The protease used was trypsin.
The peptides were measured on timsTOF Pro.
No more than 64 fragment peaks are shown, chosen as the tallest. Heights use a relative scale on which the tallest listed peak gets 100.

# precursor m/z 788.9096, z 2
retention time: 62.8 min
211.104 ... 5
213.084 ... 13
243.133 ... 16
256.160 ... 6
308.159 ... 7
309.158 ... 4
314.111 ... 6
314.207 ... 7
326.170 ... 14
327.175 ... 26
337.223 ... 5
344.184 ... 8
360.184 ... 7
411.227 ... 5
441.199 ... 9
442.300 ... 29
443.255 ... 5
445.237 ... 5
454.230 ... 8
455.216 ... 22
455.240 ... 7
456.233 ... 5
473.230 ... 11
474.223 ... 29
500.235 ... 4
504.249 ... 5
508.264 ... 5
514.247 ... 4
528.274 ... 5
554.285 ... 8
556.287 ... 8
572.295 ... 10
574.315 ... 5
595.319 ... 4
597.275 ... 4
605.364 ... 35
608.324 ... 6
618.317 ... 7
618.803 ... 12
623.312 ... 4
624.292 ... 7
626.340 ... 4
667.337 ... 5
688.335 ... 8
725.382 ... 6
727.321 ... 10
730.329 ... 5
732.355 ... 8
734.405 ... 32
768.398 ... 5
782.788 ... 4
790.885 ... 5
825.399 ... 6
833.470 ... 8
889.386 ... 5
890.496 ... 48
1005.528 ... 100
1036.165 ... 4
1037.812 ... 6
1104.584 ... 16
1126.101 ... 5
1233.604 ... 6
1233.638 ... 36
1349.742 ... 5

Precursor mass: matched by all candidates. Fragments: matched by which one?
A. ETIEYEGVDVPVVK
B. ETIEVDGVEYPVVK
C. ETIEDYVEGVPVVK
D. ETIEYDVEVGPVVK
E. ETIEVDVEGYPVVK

Option B. Matched b and y fragment ions: 5 for A, 11 for B, 5 for C, 5 for D and 9 for E.

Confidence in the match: 99%
Assignments: 442.30 y4, 605.36 y5, 734.41 y6, 833.47 y7, 890.50 y8, 1005.53 y9, 1104.58 y10, 1233.64 y11, 344.18 b3, 473.23 b4, 572.30 b5, 608.32 y11-H2O^2, 213.08 b2-H2O, 326.17 b3-H2O, 455.22 b4-H2O, 554.29 b5-H2O, 825.40 b8-H2O, 243.13 internal-IE